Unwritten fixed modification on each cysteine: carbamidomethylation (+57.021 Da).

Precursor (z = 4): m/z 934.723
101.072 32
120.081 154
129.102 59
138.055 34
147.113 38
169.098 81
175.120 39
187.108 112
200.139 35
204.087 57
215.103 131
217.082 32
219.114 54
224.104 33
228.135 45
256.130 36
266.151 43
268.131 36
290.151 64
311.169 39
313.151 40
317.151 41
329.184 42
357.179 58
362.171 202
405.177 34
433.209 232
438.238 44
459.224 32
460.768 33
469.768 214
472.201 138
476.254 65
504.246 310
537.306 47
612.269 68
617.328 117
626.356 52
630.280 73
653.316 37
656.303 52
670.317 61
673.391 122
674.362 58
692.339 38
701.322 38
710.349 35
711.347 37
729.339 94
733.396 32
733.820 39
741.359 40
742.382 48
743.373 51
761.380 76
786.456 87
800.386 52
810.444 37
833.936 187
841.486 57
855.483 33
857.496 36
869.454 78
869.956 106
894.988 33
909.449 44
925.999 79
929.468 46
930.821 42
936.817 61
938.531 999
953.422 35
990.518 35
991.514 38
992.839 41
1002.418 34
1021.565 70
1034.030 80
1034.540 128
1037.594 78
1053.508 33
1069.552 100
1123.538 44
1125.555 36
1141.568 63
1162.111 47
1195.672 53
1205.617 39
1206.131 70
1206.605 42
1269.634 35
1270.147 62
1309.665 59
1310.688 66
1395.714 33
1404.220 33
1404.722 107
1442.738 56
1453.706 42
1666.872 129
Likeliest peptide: DVFAALGSPAPATGASGQASELAPSTADSAVPPAPAKTEK
Confidence: 99%
Formula: C162H259N43O58
Bond coverage: 24 of 39
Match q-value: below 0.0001
Protein: Neural cell adhesion molecule 1 (Ncam1, A0A0A6YY91)
Position in protein: 1012-1051
Organism: Mus musculus
Order taken from the database: D1-V2, P9-A10, P11-T13, G14-A15, G17-Q18, P24-A27, S29-A30, P33-A34, P35-E39
Labelled peaks: 938.531 -> y9, 504.246 -> b5, 433.209 -> b4, 469.768 -> y9²⁺, 362.171 -> b3, 833.936 -> y17²⁺, 120.081 -> immonium F, 472.201 -> internal PSTAD, 215.103 -> b2, 1666.872 -> y17, 1034.540 -> y21²⁺ iso1, 673.391 -> y6, 617.328 -> b6, 187.108 -> a2, 1404.722 -> y30²⁺ iso1, 869.956 -> y18²⁺ iso1, 1069.552 -> y22²⁺, 169.098 -> internal PA, 1034.030 -> y21²⁺, 925.999 -> y19²⁺, 1037.594 -> y10, 869.454 -> y18²⁺, 761.380 -> b8, 1310.688 -> y13, 476.254 -> a5, 290.151 -> internal FAA, 129.102 -> y1-H2O, 674.362 -> b7, 357.179 -> internal APST, 841.486 -> y8, 219.114 -> internal FA, 1195.672 -> y12, 743.373 -> b8-H2O, 1162.111 -> y24²⁺, 929.468 -> b10, 438.238 -> internal PAPAT, 266.151 -> internal PAP, 329.184 -> internal ALGS, 313.151 -> internal GSPA, 1205.617 -> y25²⁺, 147.113 -> y1, 256.130 -> internal SPA, 1125.555 -> y37³⁺, 1269.634 -> y27²⁺, 990.518 -> y20²⁺, 200.139 -> internal AK, 1404.220 -> y30²⁺, 460.768 -> y9-H2O²⁺, 1395.714 -> b16-H2O, 101.072 -> immonium Q, 217.082 -> internal SE

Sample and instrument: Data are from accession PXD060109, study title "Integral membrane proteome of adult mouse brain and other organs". Species sampled: Mus musculus. Experimental condition: genotype: wild type; material: forebrain; extract: integral membrane fraction (carbonate-extracted); time: adult. Digestion of the proteins employed trypsin.